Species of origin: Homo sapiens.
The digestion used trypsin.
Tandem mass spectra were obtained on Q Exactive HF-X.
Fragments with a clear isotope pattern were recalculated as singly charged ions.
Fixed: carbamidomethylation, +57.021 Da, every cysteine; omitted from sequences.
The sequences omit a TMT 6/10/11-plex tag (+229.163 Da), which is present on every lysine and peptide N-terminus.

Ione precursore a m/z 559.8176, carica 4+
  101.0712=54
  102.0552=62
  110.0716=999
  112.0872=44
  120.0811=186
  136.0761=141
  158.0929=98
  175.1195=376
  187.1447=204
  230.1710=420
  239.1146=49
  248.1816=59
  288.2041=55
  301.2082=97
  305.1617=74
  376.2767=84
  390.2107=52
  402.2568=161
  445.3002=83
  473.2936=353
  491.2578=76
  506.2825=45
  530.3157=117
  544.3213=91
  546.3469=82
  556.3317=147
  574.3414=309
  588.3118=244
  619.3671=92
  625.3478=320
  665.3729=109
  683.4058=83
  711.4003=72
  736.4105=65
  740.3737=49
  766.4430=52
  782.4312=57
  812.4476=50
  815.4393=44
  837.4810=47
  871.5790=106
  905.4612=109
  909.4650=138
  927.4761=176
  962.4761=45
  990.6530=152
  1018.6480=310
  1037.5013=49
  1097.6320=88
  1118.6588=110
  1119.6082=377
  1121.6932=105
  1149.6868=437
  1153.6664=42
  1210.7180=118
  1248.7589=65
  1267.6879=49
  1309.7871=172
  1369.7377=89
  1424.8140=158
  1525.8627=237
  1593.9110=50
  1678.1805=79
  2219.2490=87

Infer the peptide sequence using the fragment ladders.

Precursor m/z 559.8176 at 4+ works out to 2235.241 Da neutral mass.

y ladder, read from the C-terminal end, beginning with water plus a proton (19.018):
y1 175.1195: +156.1017 = R
y? 625.3478: +450.2283 = residues not identified by this step
y? 740.3737: +115.0259 = D
y? 1097.6320: +357.2583 = K(+229.16)
y? 1210.7180: +113.0860 = L/I
y? 1309.7871: +99.0691 = V
y? 1424.8140: +115.0269 = D
y? 1525.8627: +101.0487 = T
Last y ion to MH+: 710.39 = residues not identified by this step

From the N-terminus, the b series, with one proton (1.007) as its origin:
b1 301.2082: +300.2009 = A with the terminal +229.16
b2 402.2568: +101.0486 = T
b3 473.2936: +71.0368 = A
b4 574.3414: +101.0478 = T
b5 711.4003: +137.0589 = H
b6 812.4476: +101.0473 = T
b7 927.4761: +115.0285 = D

The steps fix ATATHTDVLKD{450.2283}R, where a mass stands for residues that they leave open. Mass does not tell L from I, so L stands for either.

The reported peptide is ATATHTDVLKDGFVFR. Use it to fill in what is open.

450.2283: GFVF, 450.227 by calculation
The whole peptide comes to 2235.242 Da, against 2235.241 measured.

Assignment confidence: high
Peak assignments:
imm. H: 110.0716
imm. R-NH3: 112.0872
imm. F: 120.0811
y1-NH3: 158.0929
y1: 175.1195
cleaved tag: 230.1710
internal TH: 239.1146
b1: 301.2082
y2-NH3: 305.1617
b2: 402.2568
a3: 445.3002
b3: 473.2936
internal KDG: 530.3157
a4: 546.3469
b4-H2O: 556.3317
b4: 574.3414
y5: 625.3478
a5: 683.4058
b5: 711.4003
y6: 740.3737
b6: 812.4476
b7-H2O: 909.4650
b7: 927.4761
y7: 1097.6320
y8: 1210.7180
y9: 1309.7871
y10: 1424.8140
y11: 1525.8627
b11-H2O: 1593.9110